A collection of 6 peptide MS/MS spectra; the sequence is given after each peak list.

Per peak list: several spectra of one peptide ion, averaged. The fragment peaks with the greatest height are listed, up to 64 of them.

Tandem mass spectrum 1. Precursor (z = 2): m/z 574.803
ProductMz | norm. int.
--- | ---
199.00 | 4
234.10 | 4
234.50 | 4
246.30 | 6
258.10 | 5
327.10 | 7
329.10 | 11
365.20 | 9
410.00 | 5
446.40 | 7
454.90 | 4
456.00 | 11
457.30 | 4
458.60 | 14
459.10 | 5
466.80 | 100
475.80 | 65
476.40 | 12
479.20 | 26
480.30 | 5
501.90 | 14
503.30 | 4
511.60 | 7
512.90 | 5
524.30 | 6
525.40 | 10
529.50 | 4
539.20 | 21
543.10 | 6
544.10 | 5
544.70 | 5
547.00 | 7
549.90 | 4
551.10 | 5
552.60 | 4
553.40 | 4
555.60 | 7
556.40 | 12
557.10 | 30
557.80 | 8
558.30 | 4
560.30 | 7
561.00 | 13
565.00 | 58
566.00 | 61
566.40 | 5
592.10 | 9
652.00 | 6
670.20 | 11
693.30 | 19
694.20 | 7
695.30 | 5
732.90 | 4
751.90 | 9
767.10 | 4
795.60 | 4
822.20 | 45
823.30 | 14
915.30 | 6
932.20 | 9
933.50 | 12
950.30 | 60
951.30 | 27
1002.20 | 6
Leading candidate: VVQETLNMSK
Certainty: 99%
Other possibilities: -
Organism: Escherichia coli
Residues the ladder does not order: none
Assigned peaks: 466.80 y8-H2O^2; 475.80 y8^2; 566.00 precursor-H2O^2; 950.30 y8; 822.20 y7; 557.10 b5; 951.30 y8 M+1; 479.20 y4; 539.20 b5-H2O; 693.30 y6; 823.30 y7 M+1; 456.00 b4; 670.20 b6; 525.40 y9^2; 365.20 y3; 592.10 y5; 694.20 y6 M+1; 327.10 b3; 1002.20 b9; 915.30 b8; 480.30 y4 M+1; 199.00 b2; 234.10 y2

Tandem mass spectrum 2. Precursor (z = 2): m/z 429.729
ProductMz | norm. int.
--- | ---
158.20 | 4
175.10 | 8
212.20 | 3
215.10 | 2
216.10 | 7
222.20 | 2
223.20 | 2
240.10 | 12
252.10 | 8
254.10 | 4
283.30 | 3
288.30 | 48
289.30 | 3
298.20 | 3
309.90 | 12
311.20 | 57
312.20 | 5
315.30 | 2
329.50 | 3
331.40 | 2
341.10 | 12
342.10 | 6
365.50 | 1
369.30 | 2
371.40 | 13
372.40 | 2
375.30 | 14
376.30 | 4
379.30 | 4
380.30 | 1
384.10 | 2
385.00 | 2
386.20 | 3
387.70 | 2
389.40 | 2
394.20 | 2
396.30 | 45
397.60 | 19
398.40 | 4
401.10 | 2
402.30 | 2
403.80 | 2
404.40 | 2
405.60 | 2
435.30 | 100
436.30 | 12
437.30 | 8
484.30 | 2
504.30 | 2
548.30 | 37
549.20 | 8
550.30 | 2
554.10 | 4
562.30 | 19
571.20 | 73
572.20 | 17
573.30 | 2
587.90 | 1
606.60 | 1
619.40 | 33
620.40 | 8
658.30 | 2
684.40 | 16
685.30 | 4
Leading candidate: Q[-17.0265]QALM[+15.9949]LR
Certainty: 98%
Other possibilities: -
Organism: Escherichia coli
Residues the ladder does not order: Q1-Q2
Assigned peaks: 435.30 y3; 571.20 b5; 311.20 b3; 288.30 y2; 548.30 y4; 619.40 y5; 572.20 b5 M+1; 684.40 b6; 436.30 y3 M+1; 240.10 b2; 175.10 y1; 549.20 y4 M+1; 620.40 y5 M+1; 158.20 y1-NH3; 685.30 b6 M+1; 212.20 a2; 222.20 b2-H2O

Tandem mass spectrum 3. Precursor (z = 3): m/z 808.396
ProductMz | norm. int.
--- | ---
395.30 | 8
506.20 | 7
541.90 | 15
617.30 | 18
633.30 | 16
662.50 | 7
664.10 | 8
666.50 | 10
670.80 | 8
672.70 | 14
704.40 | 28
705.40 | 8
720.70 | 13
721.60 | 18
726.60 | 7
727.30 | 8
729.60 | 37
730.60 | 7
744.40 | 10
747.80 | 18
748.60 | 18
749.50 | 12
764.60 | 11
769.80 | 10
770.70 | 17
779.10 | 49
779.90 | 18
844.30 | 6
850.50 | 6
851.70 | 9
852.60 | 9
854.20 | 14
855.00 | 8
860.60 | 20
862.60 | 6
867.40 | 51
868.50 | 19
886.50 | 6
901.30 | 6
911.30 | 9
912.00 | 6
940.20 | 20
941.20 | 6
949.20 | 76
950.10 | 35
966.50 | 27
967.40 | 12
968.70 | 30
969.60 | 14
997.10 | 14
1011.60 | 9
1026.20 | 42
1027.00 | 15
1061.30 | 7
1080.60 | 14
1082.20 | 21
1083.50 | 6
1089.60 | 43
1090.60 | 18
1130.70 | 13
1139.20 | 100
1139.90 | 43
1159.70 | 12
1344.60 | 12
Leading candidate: QPIVDEGSNAAFDIVYSDAQGVK
Certainty: 90%
Other possibilities: -
Organism: Escherichia coli
Residues the ladder does not order: Q1-A10, F12-D13, D18-A19, Q20-G21
Assigned peaks: 1139.20 b22^2; 867.40 y8; 779.10 b15^2; 1089.60 b21^2; 729.60 b14^2; 704.40 y7; 966.50 y9; 860.60 b16^2; 868.50 y8 M+1; 617.30 y6; 541.90 b11^2; 1080.60 b21-H2O^2; 997.10 b19^2; 672.70 b13^2; 967.40 y9 M+1; 1344.60 b13; 1011.60 b10; 705.40 y7 M+1; 662.50 y12-H2O^2; 506.20 b10^2; 862.60 y17-H2O^2; 850.50 y8-NH3

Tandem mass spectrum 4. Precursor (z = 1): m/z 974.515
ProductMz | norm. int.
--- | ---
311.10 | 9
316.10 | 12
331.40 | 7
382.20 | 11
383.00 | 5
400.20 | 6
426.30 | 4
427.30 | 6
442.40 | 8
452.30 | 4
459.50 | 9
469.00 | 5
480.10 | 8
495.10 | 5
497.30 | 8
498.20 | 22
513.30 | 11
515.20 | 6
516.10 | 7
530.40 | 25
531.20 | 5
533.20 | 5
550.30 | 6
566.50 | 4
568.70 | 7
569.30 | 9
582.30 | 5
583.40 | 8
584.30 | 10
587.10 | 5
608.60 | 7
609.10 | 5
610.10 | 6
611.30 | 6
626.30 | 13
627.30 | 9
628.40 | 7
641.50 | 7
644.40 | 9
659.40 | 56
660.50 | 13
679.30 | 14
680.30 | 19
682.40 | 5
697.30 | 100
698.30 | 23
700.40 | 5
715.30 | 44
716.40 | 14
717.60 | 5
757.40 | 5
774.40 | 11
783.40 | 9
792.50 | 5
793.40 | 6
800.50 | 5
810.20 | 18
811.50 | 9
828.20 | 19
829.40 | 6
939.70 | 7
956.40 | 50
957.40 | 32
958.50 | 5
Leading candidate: SLDEAQAIK
Certainty: 99%
Other possibilities: -
Organism: Escherichia coli
Residues the ladder does not order: S1-L2, A5-Q6, I8-K9
Assigned peaks: 697.30 b7-H2O; 659.40 y6; 956.40 precursor-H2O; 715.30 b7; 530.40 y5; 698.30 b7-H2O M+1; 498.20 b5-H2O; 716.40 b7 M+1; 626.30 b6-H2O; 660.50 y6 M+1; 316.10 b3; 774.40 y7; 644.40 b6

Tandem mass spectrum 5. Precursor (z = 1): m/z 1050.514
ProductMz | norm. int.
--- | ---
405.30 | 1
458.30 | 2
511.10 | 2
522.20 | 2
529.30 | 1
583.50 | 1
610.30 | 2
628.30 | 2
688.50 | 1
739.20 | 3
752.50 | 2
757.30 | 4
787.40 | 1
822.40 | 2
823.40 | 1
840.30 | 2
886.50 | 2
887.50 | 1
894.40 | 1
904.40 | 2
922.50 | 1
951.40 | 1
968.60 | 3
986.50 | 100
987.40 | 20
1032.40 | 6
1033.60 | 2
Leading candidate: VGAATEVEM[+15.9949]K
Certainty: 90%
Other possibilities: -
Organism: Escherichia coli
Residues the ladder does not order: V1-E6, V7-E8, M9-K10
Assigned peaks: 1032.40 precursor-H2O; 757.30 b8; 522.20 y4; 610.30 b7-H2O

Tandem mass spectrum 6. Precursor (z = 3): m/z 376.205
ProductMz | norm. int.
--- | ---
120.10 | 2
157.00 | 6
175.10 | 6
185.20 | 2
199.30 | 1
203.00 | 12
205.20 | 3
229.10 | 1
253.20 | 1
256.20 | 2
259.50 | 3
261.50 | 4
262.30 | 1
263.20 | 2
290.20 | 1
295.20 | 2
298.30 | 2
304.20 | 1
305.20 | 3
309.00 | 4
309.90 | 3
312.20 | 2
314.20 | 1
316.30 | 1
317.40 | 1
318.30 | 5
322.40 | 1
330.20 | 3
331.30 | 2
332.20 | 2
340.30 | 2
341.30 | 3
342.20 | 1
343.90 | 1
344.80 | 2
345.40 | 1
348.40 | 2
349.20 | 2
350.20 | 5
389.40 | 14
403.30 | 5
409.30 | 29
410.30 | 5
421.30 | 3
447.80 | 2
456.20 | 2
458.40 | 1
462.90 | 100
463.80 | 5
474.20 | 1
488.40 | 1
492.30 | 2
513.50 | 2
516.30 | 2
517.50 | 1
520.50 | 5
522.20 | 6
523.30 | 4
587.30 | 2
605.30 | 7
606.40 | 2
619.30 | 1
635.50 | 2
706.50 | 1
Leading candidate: SDFAALLPHR
Certainty: 99%
Other possibilities: -
Organism: Escherichia coli
Residues the ladder does not order: P8-R10
Assigned peaks: 462.90 y8^2; 409.30 y3; 389.40 y7^2; 203.00 b2; 605.30 b6; 522.20 y4; 410.30 y3 M+1; 520.50 y9^2; 318.30 y5^2; 350.20 b3; 421.30 b4; 606.40 b6 M+1

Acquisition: The sample was obtained from Escherichia coli. The peptide ions were fragmented by CID. MS2 resolution: low (0.5 m/z tolerance).